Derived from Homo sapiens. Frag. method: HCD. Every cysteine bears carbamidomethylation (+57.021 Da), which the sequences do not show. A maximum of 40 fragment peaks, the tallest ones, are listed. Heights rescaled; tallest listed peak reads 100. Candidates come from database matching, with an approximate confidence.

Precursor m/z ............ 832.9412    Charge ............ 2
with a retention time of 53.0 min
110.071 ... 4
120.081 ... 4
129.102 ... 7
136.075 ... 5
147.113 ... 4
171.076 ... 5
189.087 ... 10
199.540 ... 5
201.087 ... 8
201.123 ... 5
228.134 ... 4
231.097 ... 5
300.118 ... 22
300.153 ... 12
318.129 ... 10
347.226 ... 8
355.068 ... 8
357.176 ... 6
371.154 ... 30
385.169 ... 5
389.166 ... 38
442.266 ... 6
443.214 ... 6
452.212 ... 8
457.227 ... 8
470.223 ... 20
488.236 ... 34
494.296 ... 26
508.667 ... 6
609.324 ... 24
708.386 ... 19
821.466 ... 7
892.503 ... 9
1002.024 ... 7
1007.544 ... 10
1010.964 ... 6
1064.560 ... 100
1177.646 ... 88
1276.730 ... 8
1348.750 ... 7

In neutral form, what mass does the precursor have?
By the relation M = (m/z − 1.00728) × 2, M is 1663.868 Da.

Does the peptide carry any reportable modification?
No, none.

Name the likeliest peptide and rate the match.
#1 STEAVLGDALVDFSLK 99%

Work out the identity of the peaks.
F immonium = 120.081, y1-18 = 129.102, y1 = 147.113, b2-18 = 171.076, b2 = 189.087, EA internal = 201.087, SL internal = 201.123, TE internal = 231.097, b3-18 = 300.118, EAV internal = 300.153, b3 = 318.129, y3 = 347.226, LGDA internal = 357.176, b4-18 = 371.154, b4 = 389.166, b5-18 = 470.223, b5 = 488.236, y4 = 494.296, y5 = 609.324, y6 = 708.386, y7 = 821.466, y8 = 892.503, y9 = 1007.544, y10 = 1064.560, y11 = 1177.646, y12 = 1276.730

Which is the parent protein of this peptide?
Plasma protease C1 inhibitor (SERPING1, P05155), residues 137 to 152.

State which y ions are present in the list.
y1, y3, y4, y5, y6, y7, y8, y9, y10, y11 and y12.

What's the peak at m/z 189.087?
m/z 189.087, ion b2, the first 2 residues (ST), charge 1+.